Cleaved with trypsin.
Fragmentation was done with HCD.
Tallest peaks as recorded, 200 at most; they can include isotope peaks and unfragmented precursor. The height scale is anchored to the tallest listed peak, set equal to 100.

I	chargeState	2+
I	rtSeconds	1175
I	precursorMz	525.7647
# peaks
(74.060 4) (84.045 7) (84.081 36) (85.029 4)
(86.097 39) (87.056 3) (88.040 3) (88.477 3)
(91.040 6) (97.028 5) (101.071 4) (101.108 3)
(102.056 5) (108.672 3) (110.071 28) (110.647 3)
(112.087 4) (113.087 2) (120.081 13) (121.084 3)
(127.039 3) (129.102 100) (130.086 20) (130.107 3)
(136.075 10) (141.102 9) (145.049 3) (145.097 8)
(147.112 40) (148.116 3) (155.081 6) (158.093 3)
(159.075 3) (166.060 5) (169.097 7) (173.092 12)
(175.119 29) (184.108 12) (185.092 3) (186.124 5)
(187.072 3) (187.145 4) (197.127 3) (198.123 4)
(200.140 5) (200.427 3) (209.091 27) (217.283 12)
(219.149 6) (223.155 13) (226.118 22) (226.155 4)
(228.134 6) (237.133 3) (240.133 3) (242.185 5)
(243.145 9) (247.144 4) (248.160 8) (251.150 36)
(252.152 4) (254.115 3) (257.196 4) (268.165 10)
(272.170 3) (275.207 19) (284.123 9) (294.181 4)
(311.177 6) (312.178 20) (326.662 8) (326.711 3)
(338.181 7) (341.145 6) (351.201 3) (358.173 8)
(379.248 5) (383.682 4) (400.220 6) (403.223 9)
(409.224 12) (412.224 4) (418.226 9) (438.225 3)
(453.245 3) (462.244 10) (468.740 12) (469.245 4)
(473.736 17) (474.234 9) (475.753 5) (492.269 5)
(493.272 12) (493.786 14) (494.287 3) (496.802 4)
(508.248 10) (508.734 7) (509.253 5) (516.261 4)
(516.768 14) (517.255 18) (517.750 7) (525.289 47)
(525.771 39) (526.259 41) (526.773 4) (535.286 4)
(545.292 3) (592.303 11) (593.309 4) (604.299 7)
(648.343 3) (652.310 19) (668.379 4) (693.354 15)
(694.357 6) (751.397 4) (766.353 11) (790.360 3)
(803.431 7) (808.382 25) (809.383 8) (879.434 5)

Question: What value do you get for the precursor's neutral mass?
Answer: 1049.515 Da. Working: subtract the proton mass 1.00728 from the m/z, then multiply by 2.

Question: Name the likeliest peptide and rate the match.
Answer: NKDTGPSGFK (99%)

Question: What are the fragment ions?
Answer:
- 74.06: T immonium
- 84.08: K-NH3 immonium
- 87.06: a1
- 88.04: D immonium
- 101.11: K immonium
- 120.08: F immonium
- 121.08: F immonium isotope
- 129.10: y1-H2O
- 130.09: y1-NH3
- 130.11: y1-H2O isotope
- 147.11: y1
- 148.12: y1 isotope
- 226.12: b2-NH3
- 243.15: b2
- 294.18: y2
- 341.15: b3-NH3
- 351.20: y3
- 358.17: b3
- 468.74: y9 2+
- 469.25: y9 2+ isotope
- 517.26: precursor-NH3 2+
- 535.29: y5
- 592.30: y6
- 593.31: y6 isotope
- 693.35: y7
- 694.36: y7 isotope
- 808.38: y8
- 809.38: y8 isotope

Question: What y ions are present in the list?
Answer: y1, y2, y3, y5, y6, y7, y8 and y9.

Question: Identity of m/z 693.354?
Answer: The signal at m/z 693.354 corresponds to y7, namely the last 7 residues (TGPSGFK), charge 1+.